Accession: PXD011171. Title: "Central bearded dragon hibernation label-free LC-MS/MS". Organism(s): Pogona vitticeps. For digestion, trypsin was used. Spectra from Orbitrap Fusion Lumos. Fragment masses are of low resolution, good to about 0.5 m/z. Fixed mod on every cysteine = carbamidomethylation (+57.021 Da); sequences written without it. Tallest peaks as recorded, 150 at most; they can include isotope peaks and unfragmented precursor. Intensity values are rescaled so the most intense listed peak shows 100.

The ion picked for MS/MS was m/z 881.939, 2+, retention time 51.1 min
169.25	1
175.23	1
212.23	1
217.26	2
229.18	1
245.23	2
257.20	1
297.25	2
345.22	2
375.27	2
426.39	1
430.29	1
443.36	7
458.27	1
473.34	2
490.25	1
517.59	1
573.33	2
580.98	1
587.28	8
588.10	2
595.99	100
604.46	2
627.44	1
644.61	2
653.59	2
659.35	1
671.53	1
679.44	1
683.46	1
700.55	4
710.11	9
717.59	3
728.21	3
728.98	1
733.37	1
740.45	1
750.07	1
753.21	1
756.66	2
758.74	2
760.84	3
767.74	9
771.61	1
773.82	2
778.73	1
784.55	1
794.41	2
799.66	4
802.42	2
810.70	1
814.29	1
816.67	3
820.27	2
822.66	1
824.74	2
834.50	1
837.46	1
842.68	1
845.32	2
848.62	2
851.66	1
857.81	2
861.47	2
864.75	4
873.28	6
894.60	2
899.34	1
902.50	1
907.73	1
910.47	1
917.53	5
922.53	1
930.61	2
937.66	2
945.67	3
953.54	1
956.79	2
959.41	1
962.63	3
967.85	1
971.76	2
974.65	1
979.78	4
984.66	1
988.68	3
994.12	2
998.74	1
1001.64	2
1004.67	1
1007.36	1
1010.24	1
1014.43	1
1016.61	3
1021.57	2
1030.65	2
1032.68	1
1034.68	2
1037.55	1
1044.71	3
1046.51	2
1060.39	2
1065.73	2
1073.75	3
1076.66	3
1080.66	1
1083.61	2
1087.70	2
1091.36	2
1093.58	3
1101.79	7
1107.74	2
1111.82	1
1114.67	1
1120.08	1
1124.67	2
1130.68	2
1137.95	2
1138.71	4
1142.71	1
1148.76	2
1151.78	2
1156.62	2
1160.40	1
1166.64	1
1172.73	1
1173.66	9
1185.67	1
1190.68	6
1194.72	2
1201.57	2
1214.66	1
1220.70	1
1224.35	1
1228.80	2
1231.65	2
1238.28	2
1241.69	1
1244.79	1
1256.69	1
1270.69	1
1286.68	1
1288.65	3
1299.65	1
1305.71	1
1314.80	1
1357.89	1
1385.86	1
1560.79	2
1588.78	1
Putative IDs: {"GGDDLDPNYVLSSRVR": 0.99}
Modifications: none
Monoisotopic mass: 1761.8646 Da
Intensity explained: 43%
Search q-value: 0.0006
Residues the ladder does not order: G1-D3, L11-R16
Fragment annotation: 717.59 y6, 816.67 y7, 979.78 y8, 1093.58 y9, 1190.68 y10, 595.99 y10 2+, 653.59 y11 2+, 710.11 y12 2+, 767.74 y13 2+, 1046.51 b10, 700.55 y6-NH3, 799.66 y7-NH3, 962.63 y8-NH3, 1076.66 y9-NH3, 1173.66 y10-NH3, 1288.65 y11-NH3, 930.61 b9-NH3, 1228.80 b12-H2O